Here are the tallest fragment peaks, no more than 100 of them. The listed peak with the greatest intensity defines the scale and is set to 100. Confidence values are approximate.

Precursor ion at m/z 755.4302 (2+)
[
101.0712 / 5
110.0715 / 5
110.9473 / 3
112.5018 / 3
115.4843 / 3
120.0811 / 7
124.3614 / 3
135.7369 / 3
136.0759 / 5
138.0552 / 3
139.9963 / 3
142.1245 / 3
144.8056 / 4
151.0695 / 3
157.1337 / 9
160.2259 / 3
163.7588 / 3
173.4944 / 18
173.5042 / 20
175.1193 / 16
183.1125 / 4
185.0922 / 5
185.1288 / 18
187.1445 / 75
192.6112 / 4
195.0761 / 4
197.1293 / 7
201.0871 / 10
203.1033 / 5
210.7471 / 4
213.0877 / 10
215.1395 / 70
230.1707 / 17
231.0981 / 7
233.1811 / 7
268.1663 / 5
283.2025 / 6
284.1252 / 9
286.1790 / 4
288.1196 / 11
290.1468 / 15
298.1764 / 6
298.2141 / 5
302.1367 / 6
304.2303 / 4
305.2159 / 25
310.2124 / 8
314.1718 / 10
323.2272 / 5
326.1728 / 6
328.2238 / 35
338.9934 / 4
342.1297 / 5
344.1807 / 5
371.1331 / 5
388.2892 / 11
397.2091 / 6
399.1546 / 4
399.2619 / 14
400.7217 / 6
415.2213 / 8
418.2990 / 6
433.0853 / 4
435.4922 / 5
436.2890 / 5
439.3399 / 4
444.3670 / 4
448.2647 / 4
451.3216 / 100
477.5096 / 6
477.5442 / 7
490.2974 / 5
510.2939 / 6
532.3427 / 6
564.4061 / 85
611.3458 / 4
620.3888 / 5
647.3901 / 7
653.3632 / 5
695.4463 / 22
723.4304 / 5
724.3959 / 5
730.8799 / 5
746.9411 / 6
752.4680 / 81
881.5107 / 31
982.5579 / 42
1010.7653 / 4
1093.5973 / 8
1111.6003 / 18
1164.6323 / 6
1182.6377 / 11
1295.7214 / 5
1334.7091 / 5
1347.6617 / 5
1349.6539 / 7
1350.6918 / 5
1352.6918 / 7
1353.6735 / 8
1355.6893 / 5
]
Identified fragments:
internal-LA-28 157.1337
internal-LA 185.1288
a2 187.1445
b2-18 197.1293
internal-AE 201.0871
internal-ET-28 203.1033
internal-ET-18 213.0877
b2 215.1395
internal-ET 231.0981
internal-AET-18 284.1252
internal-TEG 288.1196
internal-ILA 298.2141
internal-AET 302.1367
tag ion 305.2159
b3-18 310.2124
internal-LAE 314.1718
b3 328.2238
b4 399.2619
internal-LAET 415.2213
y1 451.3216
b5-18 510.2939
y2 564.4061
b6-18 611.3458
y3 695.4463
y4 752.4680
y5 881.5107
y6 982.5579
y7-18 1093.5973
y7 1111.6003
y8-18 1164.6323
y8 1182.6377
y9 1295.7214
Best hit: TILAETEGMLK(tmtpro)
Probability correct: 99%
Mods: a TMTpro tag on K11 | Theoretical neutral mass: 1508.8445 Da | Error: +0.9 ppm | Intensity explained: 66% | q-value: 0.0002 | From protein: Ribosome-binding protein 1 (Rrbp1, Q99PL5) | Measured neutral mass: 1508.846 Da

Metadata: The biological source of the sample is Mus musculus. The protease here was trypsin. Measured on Orbitrap Fusion (HCD).